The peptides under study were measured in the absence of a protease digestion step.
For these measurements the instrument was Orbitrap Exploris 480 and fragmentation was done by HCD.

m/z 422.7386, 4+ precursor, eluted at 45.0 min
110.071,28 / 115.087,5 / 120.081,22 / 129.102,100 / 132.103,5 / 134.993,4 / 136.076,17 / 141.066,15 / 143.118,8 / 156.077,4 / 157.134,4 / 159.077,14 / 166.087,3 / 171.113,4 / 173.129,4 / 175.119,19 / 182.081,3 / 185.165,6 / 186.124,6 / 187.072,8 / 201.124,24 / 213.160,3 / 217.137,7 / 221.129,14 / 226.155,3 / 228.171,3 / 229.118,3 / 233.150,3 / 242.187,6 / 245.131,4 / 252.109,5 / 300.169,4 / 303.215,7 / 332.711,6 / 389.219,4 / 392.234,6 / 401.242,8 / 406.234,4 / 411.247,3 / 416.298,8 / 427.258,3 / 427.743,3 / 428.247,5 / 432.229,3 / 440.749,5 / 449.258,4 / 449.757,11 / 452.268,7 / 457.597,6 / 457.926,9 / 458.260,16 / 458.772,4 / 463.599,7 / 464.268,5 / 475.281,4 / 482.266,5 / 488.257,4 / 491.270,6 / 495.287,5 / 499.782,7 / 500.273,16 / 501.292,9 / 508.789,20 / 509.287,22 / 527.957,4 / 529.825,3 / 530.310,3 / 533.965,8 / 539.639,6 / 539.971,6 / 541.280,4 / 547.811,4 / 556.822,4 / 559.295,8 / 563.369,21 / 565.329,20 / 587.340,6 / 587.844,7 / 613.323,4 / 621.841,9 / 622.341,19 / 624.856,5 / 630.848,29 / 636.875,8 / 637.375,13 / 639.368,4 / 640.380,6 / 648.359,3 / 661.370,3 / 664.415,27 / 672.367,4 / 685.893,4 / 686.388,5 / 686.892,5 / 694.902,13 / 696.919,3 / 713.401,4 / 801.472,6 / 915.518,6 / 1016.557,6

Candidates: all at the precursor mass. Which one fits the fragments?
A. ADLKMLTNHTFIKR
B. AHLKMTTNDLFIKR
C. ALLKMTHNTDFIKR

Selected: A, ADLKMLTNHTFIKR.

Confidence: confident, 99%
What each peak is: 110.071 = imm. H, 120.081 = imm. F, 159.077 = a2, 175.119 = y1, 187.072 = b2, 201.124 = DL-CO internal, 217.137 = ML-CO internal, 229.118 = DL internal, 242.187 = LK internal, 245.131 = ML internal, 252.109 = NH internal, 303.215 = y2, 332.711 = y5++, 392.234 = y6-H2O++, 401.242 = y6++, 416.298 = y3, 428.247 = b4, 449.258 = y7-H2O++, 449.757 = y7-NH3++, 458.260 = y7++, 463.599 = y11+++, 488.257 = DLKM internal, 499.782 = y8-H2O++, 500.273 = y8-NH3++, 501.292 = y12+++, 508.789 = y8++, 509.287 = y8++ 13C, 539.639 = y13+++, 539.971 = y13+++ 13C, 541.280 = b5-H2O, 556.822 = y9-NH3++, 559.295 = b5, 563.369 = y4, 565.329 = y9++, 621.841 = y10-H2O++, 622.341 = y10-NH3++, 630.848 = y10++, 664.415 = y5, 672.367 = b6, 685.893 = y11-H2O++, 686.388 = y11-NH3++, 686.892 = y11-NH3++ 13C, 694.902 = y11++, 801.472 = y6, 915.518 = y7, 1016.557 = y8